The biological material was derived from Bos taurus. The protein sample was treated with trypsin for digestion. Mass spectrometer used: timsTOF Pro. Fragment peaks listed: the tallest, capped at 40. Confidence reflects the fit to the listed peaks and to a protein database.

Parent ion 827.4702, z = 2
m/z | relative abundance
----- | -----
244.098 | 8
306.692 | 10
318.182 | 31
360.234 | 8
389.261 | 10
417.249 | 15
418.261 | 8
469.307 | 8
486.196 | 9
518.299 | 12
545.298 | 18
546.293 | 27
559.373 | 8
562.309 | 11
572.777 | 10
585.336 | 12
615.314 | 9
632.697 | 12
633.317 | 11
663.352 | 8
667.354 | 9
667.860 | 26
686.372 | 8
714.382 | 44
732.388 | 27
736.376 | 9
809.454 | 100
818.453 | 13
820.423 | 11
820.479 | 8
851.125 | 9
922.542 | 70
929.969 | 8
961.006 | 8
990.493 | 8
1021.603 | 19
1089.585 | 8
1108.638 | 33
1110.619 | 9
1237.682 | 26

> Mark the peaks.
ion	m/z
y4	418.261
y7 +PFF	809.454
y8 +L	922.542
y9 +V	1021.603
y10 +S	1108.638
y11 +Q(deam)	1237.682
b3 +GIF	318.182
b4 +V	417.249
b5 +Q(deam)	546.293
b6 +S	633.317
b7 +V	732.388
b10 +LPF	1089.585
b6-H2O	615.314
b7-H2O	714.382
a5	518.299
p-H2O++	818.453
internal PFFVAT	663.352

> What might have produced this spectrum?
  GIFVQ(deam)SVLPFFVATK	99%

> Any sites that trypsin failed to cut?
None present.

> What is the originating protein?
Very-long-chain 3-oxoacyl-CoA reductase (HSD17B12, F6RBM0), residues 282 to 296.